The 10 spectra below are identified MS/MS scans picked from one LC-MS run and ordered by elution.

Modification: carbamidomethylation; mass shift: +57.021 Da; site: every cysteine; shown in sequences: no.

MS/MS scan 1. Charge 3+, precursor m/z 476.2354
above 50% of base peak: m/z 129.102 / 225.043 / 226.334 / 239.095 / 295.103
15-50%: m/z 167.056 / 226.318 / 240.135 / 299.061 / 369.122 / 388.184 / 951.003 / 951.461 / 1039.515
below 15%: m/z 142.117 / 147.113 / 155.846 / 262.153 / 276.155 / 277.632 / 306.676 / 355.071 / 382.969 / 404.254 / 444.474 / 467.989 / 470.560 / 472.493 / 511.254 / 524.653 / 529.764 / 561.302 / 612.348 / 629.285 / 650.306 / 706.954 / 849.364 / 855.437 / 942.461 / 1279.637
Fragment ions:
147.113  y1 +K
276.155  y2 +E
404.254  y3 +K
612.348  y5 +AH
306.676  y5^2
855.437  y8 +GAD
942.461  y9 +S
1039.515  y10 +P
388.184  b4
629.285  b7 +PSG
129.102  y1-H2O
262.153  y4-H2O^2
511.254  y10-H2O^2
277.632  b6-H2O^2
470.560  prec-NH3^3
Assignment: KGSDPSGADAHKEK (confidence 99%)

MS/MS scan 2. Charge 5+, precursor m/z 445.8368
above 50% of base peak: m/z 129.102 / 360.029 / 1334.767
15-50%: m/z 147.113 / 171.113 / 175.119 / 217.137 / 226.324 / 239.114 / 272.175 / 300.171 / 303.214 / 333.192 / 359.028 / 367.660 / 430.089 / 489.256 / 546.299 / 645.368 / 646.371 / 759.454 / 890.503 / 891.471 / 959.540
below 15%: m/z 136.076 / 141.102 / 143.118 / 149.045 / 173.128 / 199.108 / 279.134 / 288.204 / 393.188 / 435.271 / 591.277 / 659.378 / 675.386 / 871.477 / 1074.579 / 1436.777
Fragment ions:
147.113  y1 +K
959.540  y9
1436.777  y13
239.114  b2 +TH
393.188  b4 +PG
129.102  y1-H2O
Assignment: THPGPTPTPDHKPPKAPHGQK (confidence 90%)

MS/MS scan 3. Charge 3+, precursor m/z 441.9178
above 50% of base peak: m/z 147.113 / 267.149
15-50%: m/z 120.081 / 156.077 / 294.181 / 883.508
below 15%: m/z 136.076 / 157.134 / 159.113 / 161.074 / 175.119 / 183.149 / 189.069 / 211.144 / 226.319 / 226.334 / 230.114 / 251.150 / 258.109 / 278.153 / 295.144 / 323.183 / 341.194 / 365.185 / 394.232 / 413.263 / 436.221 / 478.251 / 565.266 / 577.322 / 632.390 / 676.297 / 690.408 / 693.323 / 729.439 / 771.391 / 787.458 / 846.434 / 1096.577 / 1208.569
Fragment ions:
175.119  y1 +R
846.434  y7
1096.577  y9 +HL
211.144  b2-NH3
Assignment: VKHLDIEDKAR (confidence 90%)
Looks chimeric with: GMQEASMK/2 at m/z 441.20, with y1 147.113, b2 189.069, y2 278.153, y3 365.185, y4 436.221, y5 565.266, y6 693.323

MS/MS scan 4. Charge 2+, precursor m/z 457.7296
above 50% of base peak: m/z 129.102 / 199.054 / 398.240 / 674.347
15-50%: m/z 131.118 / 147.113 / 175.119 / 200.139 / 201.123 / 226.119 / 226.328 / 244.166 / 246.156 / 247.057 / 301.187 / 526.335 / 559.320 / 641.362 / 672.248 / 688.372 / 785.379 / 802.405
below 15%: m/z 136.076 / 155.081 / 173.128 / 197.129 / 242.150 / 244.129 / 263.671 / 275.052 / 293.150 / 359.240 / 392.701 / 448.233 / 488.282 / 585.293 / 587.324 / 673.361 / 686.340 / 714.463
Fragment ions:
175.119  y1 +R
246.156  y2 +A
448.233  y4 +MA
585.293  y5 +H
293.150  y5^2
686.340  y6 +T
201.123  a2
Assignment: DLTHMAAR (confidence 90%)

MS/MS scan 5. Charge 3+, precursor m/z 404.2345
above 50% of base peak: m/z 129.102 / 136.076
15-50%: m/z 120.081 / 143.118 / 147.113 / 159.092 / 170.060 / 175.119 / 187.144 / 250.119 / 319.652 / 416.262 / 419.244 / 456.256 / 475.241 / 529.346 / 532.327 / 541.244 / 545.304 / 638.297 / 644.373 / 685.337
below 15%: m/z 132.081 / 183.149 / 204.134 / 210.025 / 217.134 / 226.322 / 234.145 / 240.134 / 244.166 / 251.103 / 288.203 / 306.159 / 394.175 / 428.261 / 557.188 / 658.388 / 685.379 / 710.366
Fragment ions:
175.119  y1 +R
416.262  y3 +LQ
545.304  y4 +E
658.388  y5 +L
456.256  b4
428.261  a4
Assignment: RGEIPLELQR (confidence 90%)

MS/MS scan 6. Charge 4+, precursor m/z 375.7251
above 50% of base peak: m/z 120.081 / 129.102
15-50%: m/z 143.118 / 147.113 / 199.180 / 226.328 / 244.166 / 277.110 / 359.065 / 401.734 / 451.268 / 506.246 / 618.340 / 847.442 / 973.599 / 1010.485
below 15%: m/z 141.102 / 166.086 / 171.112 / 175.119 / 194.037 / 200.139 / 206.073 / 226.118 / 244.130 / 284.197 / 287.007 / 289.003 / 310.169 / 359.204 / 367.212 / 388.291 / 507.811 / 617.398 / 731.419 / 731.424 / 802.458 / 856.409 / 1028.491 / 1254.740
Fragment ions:
147.113  y1 +K
388.291  y3 +LK
617.398  y5 +TQ
244.166  y6^3 +L
973.599  y8 +DK
129.102  y1-H2O
1254.740  y11-H2O
200.139  a2
Assignment: NIEGIDKLTQLKK (confidence 90%)
Looks chimeric with: LIVALMKPSR/3 at m/z 376.57, with y1 175.119, y3 359.204, y5 618.340, y6 731.424, y7 802.458

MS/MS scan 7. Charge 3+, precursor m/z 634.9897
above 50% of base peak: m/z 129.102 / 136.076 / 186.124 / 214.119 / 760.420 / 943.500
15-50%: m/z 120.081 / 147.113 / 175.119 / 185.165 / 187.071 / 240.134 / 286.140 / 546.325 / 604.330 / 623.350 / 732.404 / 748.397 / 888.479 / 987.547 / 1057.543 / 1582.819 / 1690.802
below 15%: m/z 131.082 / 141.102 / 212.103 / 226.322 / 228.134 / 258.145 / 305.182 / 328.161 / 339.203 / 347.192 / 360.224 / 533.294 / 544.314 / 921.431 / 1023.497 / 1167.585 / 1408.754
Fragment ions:
147.113  y1 +K
305.182  y3 +GT
921.431  y8
1690.802  y15
129.102  y1-H2O
185.165  a2
120.081  imm. F
Assignment: VIQEGRGELPEFQDGTK (confidence 90%)

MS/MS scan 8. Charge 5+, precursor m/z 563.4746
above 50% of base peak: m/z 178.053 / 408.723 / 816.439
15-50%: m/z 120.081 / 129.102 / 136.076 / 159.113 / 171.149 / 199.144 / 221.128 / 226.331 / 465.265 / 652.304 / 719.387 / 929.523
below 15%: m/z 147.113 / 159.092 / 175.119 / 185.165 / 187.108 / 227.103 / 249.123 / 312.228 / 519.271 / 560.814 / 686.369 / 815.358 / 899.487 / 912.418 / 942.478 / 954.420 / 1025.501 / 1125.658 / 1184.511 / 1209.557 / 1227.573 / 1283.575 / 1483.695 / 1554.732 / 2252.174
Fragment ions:
175.119  y1 +R
954.420  y8
1184.511  y10 +TE
1283.575  y11 +V
1483.695  y13 +SL
1554.732  y14 +A
187.108  b2 +SV
159.113  a2
120.081  imm. F
Assignment: SVPLRGFDQQMASLVTEHMESHGTR (confidence 90%)
Looks chimeric with: VVLPSLACLR/2 at m/z 564.33, with b2 199.144, b3 312.228, y4 519.271, y6 719.387, y7 816.439, y8 929.523

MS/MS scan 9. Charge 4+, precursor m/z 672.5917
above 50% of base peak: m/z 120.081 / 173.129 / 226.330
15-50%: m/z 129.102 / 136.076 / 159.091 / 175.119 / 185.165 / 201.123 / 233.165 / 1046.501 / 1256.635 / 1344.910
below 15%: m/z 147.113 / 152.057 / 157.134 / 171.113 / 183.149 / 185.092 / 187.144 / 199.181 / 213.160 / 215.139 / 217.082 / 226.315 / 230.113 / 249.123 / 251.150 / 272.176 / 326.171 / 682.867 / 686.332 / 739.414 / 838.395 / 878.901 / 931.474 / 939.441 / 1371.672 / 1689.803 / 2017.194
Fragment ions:
175.119  y1 +R
931.474  y8
1046.501  y9 +D
1256.635  y11 +PI
1371.672  y12 +D
686.332  y12^2
201.123  b2 +TV
173.129  a2
326.171  internal IDP
120.081  imm. F
159.091  imm. W
Assignment: TVFTEQPTWIIDPIDGTTNFVHR (confidence 90%)

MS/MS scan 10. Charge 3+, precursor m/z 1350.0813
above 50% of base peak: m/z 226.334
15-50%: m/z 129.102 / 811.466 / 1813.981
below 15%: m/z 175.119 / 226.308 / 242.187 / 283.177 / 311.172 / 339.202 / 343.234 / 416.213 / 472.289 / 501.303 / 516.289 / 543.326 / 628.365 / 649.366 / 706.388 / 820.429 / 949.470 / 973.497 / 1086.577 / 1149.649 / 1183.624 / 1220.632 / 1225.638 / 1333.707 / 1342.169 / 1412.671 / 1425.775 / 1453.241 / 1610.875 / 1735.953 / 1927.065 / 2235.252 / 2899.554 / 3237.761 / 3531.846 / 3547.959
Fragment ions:
175.119  y1 +R
472.289  y4 +PLS
543.326  y5 +A
706.388  y6 +Y
820.429  y7 +N
949.470  y8 +E
1220.632  y11 +ASL
1333.707  y12 +I
1813.981  y17
1927.065  y18 +L
2899.554  y26
3237.761  y29 +PLQ
3547.959  y33
242.187  b2 +LK
343.234  b3 +T
501.303  b5 +SA
811.466  b9
1149.649  b12 +PLQ
2235.252  b21
1610.875  y29-NH3^2
311.172  internal PGGV
339.202  internal PLQ
Assignment: LKTSAPGGVPLQPQELEFTKLPNGLVIASLENYAPLSR (confidence 90%)

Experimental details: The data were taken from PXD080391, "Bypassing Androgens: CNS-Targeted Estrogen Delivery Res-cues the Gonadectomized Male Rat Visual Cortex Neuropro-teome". Organism of origin: Rattus norvegicus. Sample conditions: strain: Brown Norway; material: visual cortex; treatment: orchiectomy. Proteins were proteolysed with trypsin. Measured on Orbitrap Exploris 480.